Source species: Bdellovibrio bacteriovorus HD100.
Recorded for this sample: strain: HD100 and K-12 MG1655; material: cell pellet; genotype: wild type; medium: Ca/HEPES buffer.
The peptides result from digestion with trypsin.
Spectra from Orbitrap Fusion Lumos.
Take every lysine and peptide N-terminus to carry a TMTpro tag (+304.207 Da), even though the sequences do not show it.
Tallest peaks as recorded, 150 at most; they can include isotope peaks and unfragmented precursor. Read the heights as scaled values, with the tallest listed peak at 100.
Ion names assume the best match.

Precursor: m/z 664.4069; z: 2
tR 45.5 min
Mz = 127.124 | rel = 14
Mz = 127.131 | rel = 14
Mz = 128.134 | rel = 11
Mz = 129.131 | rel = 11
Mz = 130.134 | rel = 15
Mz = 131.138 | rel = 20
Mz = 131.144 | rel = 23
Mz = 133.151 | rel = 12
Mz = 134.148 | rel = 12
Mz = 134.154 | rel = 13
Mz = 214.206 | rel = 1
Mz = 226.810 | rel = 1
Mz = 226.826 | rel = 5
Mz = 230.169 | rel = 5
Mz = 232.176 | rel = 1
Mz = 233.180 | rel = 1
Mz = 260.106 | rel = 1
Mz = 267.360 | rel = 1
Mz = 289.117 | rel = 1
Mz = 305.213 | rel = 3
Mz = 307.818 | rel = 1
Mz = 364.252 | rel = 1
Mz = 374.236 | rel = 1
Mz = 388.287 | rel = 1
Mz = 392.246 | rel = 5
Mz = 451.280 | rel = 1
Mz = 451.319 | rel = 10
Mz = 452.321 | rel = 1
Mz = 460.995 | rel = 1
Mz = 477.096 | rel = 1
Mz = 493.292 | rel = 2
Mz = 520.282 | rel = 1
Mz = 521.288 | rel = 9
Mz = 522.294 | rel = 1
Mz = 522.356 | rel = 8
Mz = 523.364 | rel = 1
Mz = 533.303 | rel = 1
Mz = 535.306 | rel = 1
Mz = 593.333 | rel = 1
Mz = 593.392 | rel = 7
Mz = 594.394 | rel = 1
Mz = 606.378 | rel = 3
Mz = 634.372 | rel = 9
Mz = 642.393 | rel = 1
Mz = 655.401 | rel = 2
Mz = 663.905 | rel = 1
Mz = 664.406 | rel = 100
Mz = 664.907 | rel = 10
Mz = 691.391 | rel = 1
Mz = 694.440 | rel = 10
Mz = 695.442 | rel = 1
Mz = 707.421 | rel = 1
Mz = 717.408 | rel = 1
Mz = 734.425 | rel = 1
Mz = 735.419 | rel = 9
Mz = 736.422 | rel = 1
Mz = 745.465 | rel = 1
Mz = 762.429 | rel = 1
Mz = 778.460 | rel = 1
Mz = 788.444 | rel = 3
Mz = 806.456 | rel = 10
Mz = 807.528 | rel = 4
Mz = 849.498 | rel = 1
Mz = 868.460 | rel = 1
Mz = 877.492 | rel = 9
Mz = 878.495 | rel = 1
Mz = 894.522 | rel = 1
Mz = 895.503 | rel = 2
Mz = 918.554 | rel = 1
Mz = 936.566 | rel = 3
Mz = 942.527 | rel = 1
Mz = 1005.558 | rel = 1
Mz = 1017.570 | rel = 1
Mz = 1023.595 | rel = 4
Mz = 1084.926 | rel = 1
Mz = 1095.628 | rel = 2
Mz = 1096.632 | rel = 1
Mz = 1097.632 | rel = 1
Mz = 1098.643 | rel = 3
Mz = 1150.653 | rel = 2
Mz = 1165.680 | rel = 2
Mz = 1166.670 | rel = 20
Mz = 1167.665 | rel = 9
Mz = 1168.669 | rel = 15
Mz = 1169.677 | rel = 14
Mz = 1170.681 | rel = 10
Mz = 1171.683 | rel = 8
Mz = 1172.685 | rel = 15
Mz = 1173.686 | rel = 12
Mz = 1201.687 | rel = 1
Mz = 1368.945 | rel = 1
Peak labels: y1 +K at 451.319, y2 +A at 522.356, y3 +A at 593.392, y4 +T at 694.440, y5 +I at 807.528, y6 +E at 936.566, b1 +S at 392.246, b2 +E at 521.288, b3 +I at 634.372, b4 +T at 735.419, b5 +A at 806.456, b6 +A at 877.492, y6-H2O at 918.554, b4-H2O at 717.408, b5-H2O at 788.444, a1 at 364.252, a2 at 493.292, a3 at 606.378, a4 at 707.421, a5 at 778.460, a6 at 849.498, prec-H2O++ at 655.401, prec++ at 664.406, tag ion at 305.213, reporter at 127.124, reporter at 127.131, reporter at 128.134, reporter at 129.131, reporter at 130.134, reporter at 131.138, reporter at 131.144, reporter at 133.151, reporter at 134.148, reporter at 134.154, y1 isotope at 452.321, b2 isotope at 522.294, y2 isotope at 523.364, y3 isotope at 594.394, prec++ isotope at 664.907, y4 isotope at 695.442, b4 isotope at 736.422, b6 isotope at 878.495
Peptide: SEITAAK (confidence 99%)
Modified residues: only the fixed ones
Formula: C46[13C]14H104N10[15N]4O18
Explained intensity: 72%
Bond coverage: 6 of 6
From protein: Uncharacterized protein (Bd0161, Q6MRC7)
Residues: 84-90
Precursor neutral mass: 1326.799 Da